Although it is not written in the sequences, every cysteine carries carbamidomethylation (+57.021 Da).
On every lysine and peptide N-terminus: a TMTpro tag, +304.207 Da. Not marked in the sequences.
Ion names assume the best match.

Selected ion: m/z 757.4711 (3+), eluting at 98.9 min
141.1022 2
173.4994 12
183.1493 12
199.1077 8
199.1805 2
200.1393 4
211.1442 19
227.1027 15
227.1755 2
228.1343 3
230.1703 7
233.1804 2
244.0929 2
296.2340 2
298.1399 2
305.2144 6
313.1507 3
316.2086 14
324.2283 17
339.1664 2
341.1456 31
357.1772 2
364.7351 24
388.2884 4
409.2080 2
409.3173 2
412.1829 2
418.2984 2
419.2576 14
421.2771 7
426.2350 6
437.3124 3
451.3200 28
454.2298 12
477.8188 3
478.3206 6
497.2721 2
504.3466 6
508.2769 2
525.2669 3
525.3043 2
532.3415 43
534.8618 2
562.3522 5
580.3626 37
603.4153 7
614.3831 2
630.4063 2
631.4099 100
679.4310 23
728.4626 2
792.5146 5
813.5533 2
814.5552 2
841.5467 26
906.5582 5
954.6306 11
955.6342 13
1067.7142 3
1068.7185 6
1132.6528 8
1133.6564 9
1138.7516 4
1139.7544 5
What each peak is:
  451.3200 y1 +K
  580.3626 y2 +E
  679.4310 y3 +V
  792.5146 y4 +L
  906.5582 y5 +N
  1132.6528 y7 +PE
  419.2576 b1 +N
  532.3415 b2 +L
  631.4099 b3 +V
  728.4626 b4 +P
  841.5467 b5 +L
  954.6306 b6 +L
  1067.7142 b7 +L
  1138.7516 b8 +A
  562.3522 y2-H2O
  614.3831 b3-NH3
  504.3466 a2
  603.4153 a3
  813.5533 a5
  183.1493 int PL-CO
  199.1077 int PE-CO
  199.1805 int LL-CO
  200.1393 int NL-CO
  211.1442 int PL
  227.1027 int PE
  227.1755 int LL
  228.1343 int NL
  244.0929 int EN
  298.1399 int APE
  324.2283 int PLL
  339.1664 int ENL-H2O
  341.1456 int PEN
  357.1772 int ENL
  412.1829 int APEN
  437.3124 int PLLL
  454.2298 int PENL
  305.2144 whole tag
  955.6342 b6 isotope
  1133.6564 y7 isotope
  1139.7544 b8 isotope
Sequence: NLVPLLLAPENLVEK [99%]
Elemental formula: C93[13C]14H182N20[15N]4O28; Theoretical neutral mass: 2269.3906 Da; Error: +0.4 ppm; Cleavages seen: 13 of 14; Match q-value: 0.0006; Measured neutral mass: 2269.391 Da

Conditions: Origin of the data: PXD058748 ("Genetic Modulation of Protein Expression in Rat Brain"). The specimen is from Rattus norvegicus. Sample conditions: material: whole brain. The peptides result from digestion with trypsin. The spectra come from Orbitrap Fusion, and fragmentation was by HCD.